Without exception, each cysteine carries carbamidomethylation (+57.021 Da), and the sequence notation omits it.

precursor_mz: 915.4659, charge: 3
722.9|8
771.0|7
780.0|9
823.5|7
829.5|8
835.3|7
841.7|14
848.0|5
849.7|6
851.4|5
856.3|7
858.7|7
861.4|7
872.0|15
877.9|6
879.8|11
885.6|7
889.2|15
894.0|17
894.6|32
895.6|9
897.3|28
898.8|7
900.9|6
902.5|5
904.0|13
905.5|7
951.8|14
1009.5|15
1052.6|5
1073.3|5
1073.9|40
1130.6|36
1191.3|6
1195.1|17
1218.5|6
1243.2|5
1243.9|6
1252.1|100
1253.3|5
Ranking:
1. LQNEIEDLMVDVERSN[+0.9840]AAAAALDKK: more likely than not, 70%
Measured neutral mass: 2743.376 Da
Annotated peaks:
mz,ion
722.9,y14^2
858.7,y9
951.8,y18^2
1009.5,y19^2
1073.9,y20^2
1130.6,y21^2
1195.1,y22^2
1252.1,y23^2

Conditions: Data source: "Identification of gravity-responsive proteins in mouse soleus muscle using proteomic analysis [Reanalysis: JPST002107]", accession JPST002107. The specimen is from Mus musculus. Enzymatic digestion was performed using trypsin. Peptides were fragmented with CID and the spectra were recorded on LTQ Orbitrap Elite. The fragment scans are low resolution (about ±0.5 m/z).